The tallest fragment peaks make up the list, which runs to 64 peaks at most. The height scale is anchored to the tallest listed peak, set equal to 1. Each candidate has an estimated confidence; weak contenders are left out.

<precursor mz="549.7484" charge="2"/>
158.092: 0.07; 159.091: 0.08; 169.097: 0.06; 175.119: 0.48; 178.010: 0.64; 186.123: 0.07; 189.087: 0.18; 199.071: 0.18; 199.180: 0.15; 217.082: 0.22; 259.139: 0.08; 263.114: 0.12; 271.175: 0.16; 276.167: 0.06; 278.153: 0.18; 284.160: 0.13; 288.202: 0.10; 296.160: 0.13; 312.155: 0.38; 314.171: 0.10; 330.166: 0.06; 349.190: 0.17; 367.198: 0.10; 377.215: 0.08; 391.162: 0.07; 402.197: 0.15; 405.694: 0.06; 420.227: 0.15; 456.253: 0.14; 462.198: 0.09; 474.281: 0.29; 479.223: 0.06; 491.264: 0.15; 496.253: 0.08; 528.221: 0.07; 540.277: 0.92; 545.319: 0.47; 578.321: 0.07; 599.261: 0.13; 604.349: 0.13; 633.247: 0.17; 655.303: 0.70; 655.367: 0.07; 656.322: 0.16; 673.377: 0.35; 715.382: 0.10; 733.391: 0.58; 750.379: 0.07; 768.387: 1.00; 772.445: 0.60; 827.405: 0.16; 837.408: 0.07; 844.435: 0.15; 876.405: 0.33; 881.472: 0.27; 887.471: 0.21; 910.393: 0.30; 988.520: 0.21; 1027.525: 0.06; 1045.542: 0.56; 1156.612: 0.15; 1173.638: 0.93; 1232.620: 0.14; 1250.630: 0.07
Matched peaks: y1-NH3+ 158.09, y1+ 175.12, y6+ 750.38, y7+ 837.41
ID: NM[Oxidation]SFGELER
Probability: 0.90
Not ruled out: n/a
PTMs: oxidation on M2
Precursor error: +1.0 ppm
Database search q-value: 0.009

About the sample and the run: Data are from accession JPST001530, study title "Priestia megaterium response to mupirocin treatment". The material is from Priestia megaterium NBRC 15308 = ATCC 14581. The sample: strain: NBRC 15308 (ATCC 14581). The peptides come from proteins digested with trypsin. The experiment used Q Exactive as its mass spectrometer.